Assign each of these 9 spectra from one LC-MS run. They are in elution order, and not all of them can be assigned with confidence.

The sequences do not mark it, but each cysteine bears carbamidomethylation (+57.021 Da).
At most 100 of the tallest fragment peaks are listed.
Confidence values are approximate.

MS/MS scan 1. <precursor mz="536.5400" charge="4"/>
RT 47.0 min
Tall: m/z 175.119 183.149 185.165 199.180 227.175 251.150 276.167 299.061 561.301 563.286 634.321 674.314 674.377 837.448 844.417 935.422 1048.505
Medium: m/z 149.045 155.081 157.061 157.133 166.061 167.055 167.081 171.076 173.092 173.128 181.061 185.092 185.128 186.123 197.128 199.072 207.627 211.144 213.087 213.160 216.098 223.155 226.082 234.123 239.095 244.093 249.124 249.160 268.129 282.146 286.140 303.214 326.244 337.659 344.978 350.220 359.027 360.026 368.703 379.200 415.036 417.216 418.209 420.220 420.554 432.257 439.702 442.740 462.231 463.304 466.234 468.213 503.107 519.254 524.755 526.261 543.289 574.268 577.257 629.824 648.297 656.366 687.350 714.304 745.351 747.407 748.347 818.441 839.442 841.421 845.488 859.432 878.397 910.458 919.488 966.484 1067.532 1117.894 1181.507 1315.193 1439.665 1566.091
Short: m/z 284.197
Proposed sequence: IVLHLKEDQTEYIEEKR (99%)
Modified residues: none
Matched intensity: 23%
Observed mass: 2142.131 Da
Stretches of unproven order: I1-V2, L5-K6, E7-Q9
Fragment matches:
175.119,y1
185.165,a2
207.627,y3-H2O(2+)
213.160,b2
303.214,y2
326.244,b3
350.220,internal VLH
432.257,y3
463.304,b4
543.289,y4-H2O
561.301,y4
656.366,y5-H2O
674.377,y5
837.448,y6
966.484,y7
1067.532,y8
1439.665,y11

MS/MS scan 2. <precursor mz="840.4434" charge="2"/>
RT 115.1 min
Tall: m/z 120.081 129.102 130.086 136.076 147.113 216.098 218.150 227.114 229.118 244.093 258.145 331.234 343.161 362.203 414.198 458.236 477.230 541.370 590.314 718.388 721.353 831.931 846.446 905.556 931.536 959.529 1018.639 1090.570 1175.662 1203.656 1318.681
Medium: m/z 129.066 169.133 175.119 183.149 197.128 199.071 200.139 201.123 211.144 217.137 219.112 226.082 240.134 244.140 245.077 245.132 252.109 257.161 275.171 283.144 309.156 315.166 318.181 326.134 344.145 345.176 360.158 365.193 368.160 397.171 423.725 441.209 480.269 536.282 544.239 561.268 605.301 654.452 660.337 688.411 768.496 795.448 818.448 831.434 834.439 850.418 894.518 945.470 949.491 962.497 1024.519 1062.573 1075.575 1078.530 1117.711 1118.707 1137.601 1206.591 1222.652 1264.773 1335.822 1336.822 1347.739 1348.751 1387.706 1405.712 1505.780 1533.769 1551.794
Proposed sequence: SRVDFLQLMIDSQK (99%)
Modified residues: none
Matched intensity: 61%
Observed mass: 1678.872 Da
Stretches of unproven order: S1-R2, V3-D4
Fragment matches:
120.081,Imm-F
129.102,y1-H2O
130.086,y1-NH3
147.113,y1
201.123,internal ID-CO
216.098,internal SQ
217.137,internal LM-CO
227.114,b2-NH3
229.118,internal ID
244.140,b2
245.132,internal LM
257.161,y2-H2O
258.145,y2-NH3
275.171,y2
345.176,y3-NH3
360.158,internal MID
362.203,y3
423.725,b7(2+)
441.209,b4-NH3
458.236,b4
477.230,y4
480.269,b8(2+)
590.314,y5
605.301,b5
660.337,y11-H2O(2+)
718.388,b6
721.353,y6
818.448,a7
831.434,parent-H2O(2+)
831.931,parent-NH3(2+)
834.439,y7
846.446,b7
931.536,a8
945.470,y8-NH3
959.529,b8
962.497,y8
1062.573,a9
1075.575,y9
1090.570,b9
1175.662,a10
1203.656,b10
1222.652,y10
1318.681,b11
1387.706,b12-H2O
1405.712,b12
1505.780,a13
1533.769,b13

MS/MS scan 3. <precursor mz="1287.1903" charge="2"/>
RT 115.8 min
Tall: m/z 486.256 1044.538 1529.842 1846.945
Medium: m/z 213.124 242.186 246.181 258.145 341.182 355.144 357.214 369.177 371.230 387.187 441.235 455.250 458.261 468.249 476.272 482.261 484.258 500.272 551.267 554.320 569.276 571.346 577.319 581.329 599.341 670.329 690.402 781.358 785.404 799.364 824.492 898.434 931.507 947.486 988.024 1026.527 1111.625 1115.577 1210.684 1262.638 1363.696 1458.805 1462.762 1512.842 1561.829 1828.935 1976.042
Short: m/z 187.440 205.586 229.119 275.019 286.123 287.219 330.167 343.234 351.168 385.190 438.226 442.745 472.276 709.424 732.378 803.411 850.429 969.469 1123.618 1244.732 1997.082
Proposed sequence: VETGVLKPGMVVTFAPPCLTTEVK (99%)
Modified residues: only the fixed ones
Matched intensity: 76%
Observed mass: 2572.366 Da
Stretches of unproven order: V1-E2, G9-M10, T21-E22, V23-K24
Fragment matches:
229.119,b2
242.186,internal LK
246.181,y2
258.145,internal TGV
286.123,internal PGM
330.167,b3
355.144,internal PPC
357.214,y3-H2O
369.177,b4-H2O
371.230,internal TGVL
385.190,internal PGMV
387.187,b4
458.261,y4-H2O
468.249,b5-H2O
476.272,y4
484.258,internal PGMVV
486.256,b5
569.276,internal PPCLT
571.346,a6
577.319,y5
581.329,b6-H2O
599.341,b6
690.402,y6
709.424,b7-H2O
824.492,b8
850.429,y7
947.486,y8
988.024,y18(2+)
1026.527,y9-H2O
1044.538,y9
1111.625,b11
1115.577,y10
1210.684,b12
1262.638,y11
1363.696,y12
1458.805,b14
1462.762,y13
1529.842,b15
1561.829,y14
1828.935,y17-H2O
1846.945,y17

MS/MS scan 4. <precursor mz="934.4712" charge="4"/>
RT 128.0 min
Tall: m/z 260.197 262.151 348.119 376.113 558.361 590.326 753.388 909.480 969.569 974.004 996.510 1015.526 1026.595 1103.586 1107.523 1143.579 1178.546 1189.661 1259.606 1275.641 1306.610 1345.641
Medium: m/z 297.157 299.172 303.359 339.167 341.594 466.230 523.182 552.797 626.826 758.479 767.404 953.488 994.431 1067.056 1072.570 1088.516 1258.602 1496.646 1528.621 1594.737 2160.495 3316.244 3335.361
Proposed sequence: DSYYSIHQIAQMGVGEGKPIGQWYGPNTVAQVLK (90%)
Modified residues: none
Matched intensity: 31%
Observed mass: 3733.856 Da
Stretches of unproven order: D1-Q8, M12-W23, P26-N27, T28-V29, A30-V32, L33-K34
Fragment matches:
260.197,y2
299.172,internal IGQ
348.119,b3-H2O
558.361,y5
758.479,y7
969.569,y9
994.431,b8
1026.595,y10
1107.523,b9
1178.546,b10
1189.661,y11
1306.610,b11

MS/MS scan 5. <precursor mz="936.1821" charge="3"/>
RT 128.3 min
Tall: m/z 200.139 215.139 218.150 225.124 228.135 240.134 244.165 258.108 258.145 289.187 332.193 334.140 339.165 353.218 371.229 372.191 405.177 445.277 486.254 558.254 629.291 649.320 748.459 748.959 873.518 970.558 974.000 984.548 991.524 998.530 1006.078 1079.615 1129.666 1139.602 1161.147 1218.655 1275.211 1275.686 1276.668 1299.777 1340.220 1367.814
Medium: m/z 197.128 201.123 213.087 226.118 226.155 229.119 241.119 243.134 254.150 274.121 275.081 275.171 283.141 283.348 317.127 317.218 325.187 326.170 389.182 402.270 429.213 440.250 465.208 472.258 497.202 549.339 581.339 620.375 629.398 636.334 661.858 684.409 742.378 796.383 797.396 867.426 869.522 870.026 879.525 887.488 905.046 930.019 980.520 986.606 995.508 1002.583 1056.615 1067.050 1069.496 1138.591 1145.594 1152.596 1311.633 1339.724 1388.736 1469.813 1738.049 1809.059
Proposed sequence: KELDYFAMALEKPQRPFLAILGGAK (99%)
Modified residues: none
Matched intensity: 44%
Source protein: Phosphoglycerate kinase (pgk1, A0A8C4IFY6)
Observed mass: 2805.524 Da
Stretches of unproven order: L10-E11, P13-R15, P16-L18, A19-I20, A24-K25
Fragment matches:
200.139,y2-H2O
201.123,y2-NH3
218.150,y2
228.135,internal LGG
240.134,b2-H2O
241.119,b2-NH3
258.145,b2
274.121,internal AMA
275.171,y3
332.193,y4
353.218,b3-H2O
371.229,b3
445.277,y5
486.254,b4
497.202,internal DYFA
629.398,y7
649.320,b5
684.409,y13(2+)
748.459,y14(2+)
748.959,y14(2+) iso1
796.383,b6
867.426,b7
869.522,y16(2+)
870.026,y16(2+) iso1
905.046,y17(2+)
970.558,y18(2+)
986.606,y10
1006.078,y19(2+)
1069.496,b9
1079.615,y20(2+)
1161.147,y21(2+)
1218.655,y22(2+)
1275.211,y23(2+)
1311.633,b11
1339.724,y24(2+)
1340.220,y24(2+) iso1
1367.814,y13
1738.049,y16
1809.059,y17

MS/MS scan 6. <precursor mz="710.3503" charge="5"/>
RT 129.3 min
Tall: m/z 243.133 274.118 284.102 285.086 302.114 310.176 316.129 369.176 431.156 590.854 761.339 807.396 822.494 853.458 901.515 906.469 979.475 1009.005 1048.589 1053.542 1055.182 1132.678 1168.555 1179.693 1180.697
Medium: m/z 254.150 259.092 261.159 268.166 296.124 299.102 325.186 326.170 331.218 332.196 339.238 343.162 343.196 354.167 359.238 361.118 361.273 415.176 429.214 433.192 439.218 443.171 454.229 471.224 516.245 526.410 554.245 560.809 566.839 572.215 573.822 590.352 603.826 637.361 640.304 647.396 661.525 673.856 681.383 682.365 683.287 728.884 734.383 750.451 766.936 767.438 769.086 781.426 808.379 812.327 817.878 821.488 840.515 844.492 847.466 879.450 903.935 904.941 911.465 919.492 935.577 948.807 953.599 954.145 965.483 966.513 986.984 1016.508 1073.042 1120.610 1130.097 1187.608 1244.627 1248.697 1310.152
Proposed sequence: TVWDWELMNDIKPIWQRPAKEVEEDEYK (90%)
Modified residues: none
Matched intensity: 14%
Observed mass: 3546.715 Da
Stretches of unproven order: T1-W5, E6-I11, P13-I14, W15-V22, Y27-K28
Fragment matches:
310.176,y2
439.218,y3
554.245,y4
683.287,y5
812.327,y6
903.935,y14(2+)
954.145,y23(3+)
1009.005,y16(2+)
1073.042,y17(2+)
1310.152,b21-H2O(2+)

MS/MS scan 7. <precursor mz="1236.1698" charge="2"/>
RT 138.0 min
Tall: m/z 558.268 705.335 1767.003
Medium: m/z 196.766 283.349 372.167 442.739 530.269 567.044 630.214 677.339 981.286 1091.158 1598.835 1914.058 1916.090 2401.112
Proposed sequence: SVYAHFPINVVIQESGTLVEIR (60%)
Observed mass: 2470.325 Da
Fragment matches:
372.167,internal YAH
530.269,a5
558.268,b5
677.339,a6
705.335,b6
1767.003,y16
1914.058,y17

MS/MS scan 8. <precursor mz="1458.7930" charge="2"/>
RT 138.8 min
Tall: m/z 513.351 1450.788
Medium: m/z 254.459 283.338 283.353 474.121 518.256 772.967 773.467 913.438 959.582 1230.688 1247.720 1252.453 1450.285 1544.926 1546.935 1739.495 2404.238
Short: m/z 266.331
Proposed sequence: EGNASGTTLLEALDAILPPARPTDKPLR (60%)
Observed mass: 2915.571 Da
Fragment matches:
513.351,y4
772.967,y14(2+)
773.467,y14(2+) iso1
1230.688,y11-NH3
1247.720,y11
1450.285,parent-NH3(2+)
1450.788,parent-NH3(2+) iso1
1544.926,y14
2404.238,b24

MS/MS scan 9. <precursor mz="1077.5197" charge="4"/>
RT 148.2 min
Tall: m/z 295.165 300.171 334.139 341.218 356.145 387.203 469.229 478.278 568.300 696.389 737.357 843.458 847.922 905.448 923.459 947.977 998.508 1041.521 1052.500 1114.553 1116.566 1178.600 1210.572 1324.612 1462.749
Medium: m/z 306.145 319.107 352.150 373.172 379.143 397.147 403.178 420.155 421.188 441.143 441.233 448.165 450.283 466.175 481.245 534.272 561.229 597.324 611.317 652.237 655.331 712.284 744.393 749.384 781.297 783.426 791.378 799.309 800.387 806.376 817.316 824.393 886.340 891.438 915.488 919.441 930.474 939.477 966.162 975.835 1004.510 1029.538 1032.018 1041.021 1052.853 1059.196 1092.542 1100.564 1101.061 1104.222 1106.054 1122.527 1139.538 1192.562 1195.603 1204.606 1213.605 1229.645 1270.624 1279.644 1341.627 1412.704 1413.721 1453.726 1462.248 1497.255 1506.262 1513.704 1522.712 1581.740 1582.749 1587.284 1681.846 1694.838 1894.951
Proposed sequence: NIIHGSDSVESANKEISLWFKPEELVSYTSCAFSWLY (99%)
Modified residues: only the fixed ones
Matched intensity: 64%
Source protein: Nucleoside diphosphate kinase (LOC127372923, A0A8C4GH80)
Observed mass: 4306.050 Da
Stretches of unproven order: N1-I3, G5-D7, K14-E15, P22-L25, S27-Y28, T29-S34, L36-Y37
Fragment matches:
295.165,y2
300.171,internal LW
306.145,internal AFS
319.107,internal SCA
334.139,internal SYT-H2O
341.218,b3
352.150,internal SYT
356.145,internal PEE
379.143,internal CAF
387.203,internal SLW
397.147,internal HGSD
403.178,internal FSW-H2O
420.155,internal TSCA
421.188,internal FSW
450.283,a4
466.175,internal SCAF
469.229,internal PEEL
478.278,b4
481.245,y3
534.272,internal SLWF
568.300,internal PEELV
655.331,internal PEELVS
737.357,b7
791.378,b15(2+)
806.376,b8-H2O
824.393,b8
847.922,b16(2+)
891.438,b17(2+)
905.448,b9-H2O
923.459,b9
947.977,b18(2+)
1032.018,b19-H2O(2+)
1041.021,b19(2+)
1041.521,b19(2+) iso1
1052.500,b10
1114.553,b20(2+)
1139.538,b11
1178.600,b21(2+)
1192.562,b12-H2O
1210.572,b12
1324.612,b13
1412.704,b25(2+)
1453.726,b26-NH3(2+)
1462.248,b26(2+)
1462.749,b26(2+) iso1
1497.255,b27-NH3(2+)
1581.740,b15
1582.749,b15 iso1
1587.284,b28(2+)
1694.838,b16
1894.951,b18

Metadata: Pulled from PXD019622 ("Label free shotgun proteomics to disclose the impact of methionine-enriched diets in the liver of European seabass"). The specimen is from Dicentrarchus labrax. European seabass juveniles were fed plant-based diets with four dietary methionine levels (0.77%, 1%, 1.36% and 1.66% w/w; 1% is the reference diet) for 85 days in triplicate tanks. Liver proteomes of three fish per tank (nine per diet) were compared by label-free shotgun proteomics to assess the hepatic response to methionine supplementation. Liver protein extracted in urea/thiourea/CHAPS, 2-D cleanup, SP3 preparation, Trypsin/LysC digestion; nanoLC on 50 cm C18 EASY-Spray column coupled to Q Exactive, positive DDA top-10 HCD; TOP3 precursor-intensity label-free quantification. The sample: material: liver; time: 85 days of feeding. Proteins were cut into peptides with trypsin. Source instrument: Q Exactive.